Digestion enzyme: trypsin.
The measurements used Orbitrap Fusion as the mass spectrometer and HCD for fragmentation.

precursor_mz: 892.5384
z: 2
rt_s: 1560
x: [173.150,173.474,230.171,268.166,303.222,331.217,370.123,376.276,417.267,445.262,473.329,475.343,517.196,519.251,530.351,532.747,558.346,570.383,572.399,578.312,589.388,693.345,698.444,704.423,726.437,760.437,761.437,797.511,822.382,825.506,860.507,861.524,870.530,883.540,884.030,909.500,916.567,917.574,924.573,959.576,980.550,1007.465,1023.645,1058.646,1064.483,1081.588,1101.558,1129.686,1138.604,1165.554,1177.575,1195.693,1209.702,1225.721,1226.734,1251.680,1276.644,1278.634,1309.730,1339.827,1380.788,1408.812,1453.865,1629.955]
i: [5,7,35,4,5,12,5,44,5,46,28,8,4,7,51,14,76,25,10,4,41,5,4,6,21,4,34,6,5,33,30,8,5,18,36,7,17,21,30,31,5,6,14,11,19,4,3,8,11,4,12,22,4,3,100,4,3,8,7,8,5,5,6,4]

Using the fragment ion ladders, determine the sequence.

A precursor at m/z 892.5384 with charge 2+ means a neutral mass of 1783.062 Da.

y series, C-terminal residue first, counted from water plus a proton (19.018):
y1 376.276: +357.258 = K(+229.16)
y2 475.343: +99.067 = V
y3 589.388: +114.045 = N
y4 704.423: +115.035 = D
y5 761.437: +57.014 = G
y6 860.507: +99.070 = V
y7 959.576: +99.069 = V
y8 1058.646: +99.070 = V
y9 1129.686: +71.040 = A
y10 1226.734: +97.048 = P
y11 1339.827: +113.093 = L/I
y12 1453.865: +114.038 = N
Difference between MH+ and the last y ion: 330.20 = T with the terminal +229.16

b series from the N-terminal end, starting value H+ (1.007):
b1 331.217: +330.210 = T with the terminal +229.16
b2 445.262: +114.045 = N
b3 558.346: +113.084 = L/I
b5 726.437: +168.091 = a gap that fits A + P (order open)
b6 825.506: +99.069 = V
b7 924.573: +99.067 = V
b8 1023.645: +99.072 = V
b10 1195.693: +172.048 = a gap that fits D + G (order open)
b11 1309.730: +114.037 = N
b12 1408.812: +99.082 = V
Going from the last b ion to the whole peptide (MH+ minus water): 357.25 = K(+229.16)

It matches [TMT6plex]-TNLPAVVVGDNVK[TMT6plex], which is 1783.061 Da by calculation. The ladders do not distinguish L from I.

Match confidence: 0.99
Labelled peaks: 230.171 cleaved tag; 268.166 internal PAV; 303.222 a1; 331.217 b1; 376.276 y1; 417.267 a2; 445.262 b2; 475.343 y2; 530.351 a3; 558.346 b3; 589.388 y3; 698.444 a5; 704.423 y4; 726.437 b5; 761.437 y5; 797.511 a6; 825.506 b6; 860.507 y6; 883.540 parent-H2O++; 884.030 parent-NH3++; 924.573 b7; 959.576 y7; 1023.645 b8; 1058.646 y8; 1129.686 y9; 1195.693 b10; 1209.702 y10-NH3; 1226.734 y10; 1309.730 b11; 1339.827 y11; 1408.812 b12; 1453.865 y12